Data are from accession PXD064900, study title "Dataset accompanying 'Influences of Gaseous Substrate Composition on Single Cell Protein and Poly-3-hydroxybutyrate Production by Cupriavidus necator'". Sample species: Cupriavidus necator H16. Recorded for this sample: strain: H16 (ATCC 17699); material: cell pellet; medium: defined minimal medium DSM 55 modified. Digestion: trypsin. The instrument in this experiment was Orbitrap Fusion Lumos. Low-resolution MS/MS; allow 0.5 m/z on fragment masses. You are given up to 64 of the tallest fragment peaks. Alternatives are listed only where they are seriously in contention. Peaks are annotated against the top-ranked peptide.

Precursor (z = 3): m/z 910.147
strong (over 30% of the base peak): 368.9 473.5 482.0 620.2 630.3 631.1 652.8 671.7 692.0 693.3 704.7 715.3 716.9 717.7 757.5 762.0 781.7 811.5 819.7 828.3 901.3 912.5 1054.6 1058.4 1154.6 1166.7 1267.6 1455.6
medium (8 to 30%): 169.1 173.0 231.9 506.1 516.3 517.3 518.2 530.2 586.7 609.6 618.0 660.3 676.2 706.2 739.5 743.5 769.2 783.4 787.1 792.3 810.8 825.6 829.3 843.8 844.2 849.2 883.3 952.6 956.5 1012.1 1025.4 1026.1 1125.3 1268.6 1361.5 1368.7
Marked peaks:
173.0 → a2
517.3 → y4
586.7 → b11^2+
630.3 → y5
715.3 → b7
743.5 → y6
819.7 → y22^3+
828.3 → b8
829.3 → b8 M+1
1025.4 → y9
1154.6 → y10
1267.6 → y11
1268.6 → y11 M+1
1368.7 → y12
Suggested sequence: SLAKGEEITQDTSTLENPAILEQLK
P(correct): 0.90
PTMs: none
Formula: C117H198N30O44
Theoretical neutral mass: 2727.4178 Da
Intensity explained: 27%
Backbone bonds with an ion: 11 of 24
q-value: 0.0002
Protein: Acetyl-coenzyme A synthetase (acsA, P31638)
Taxon: Cupriavidus necator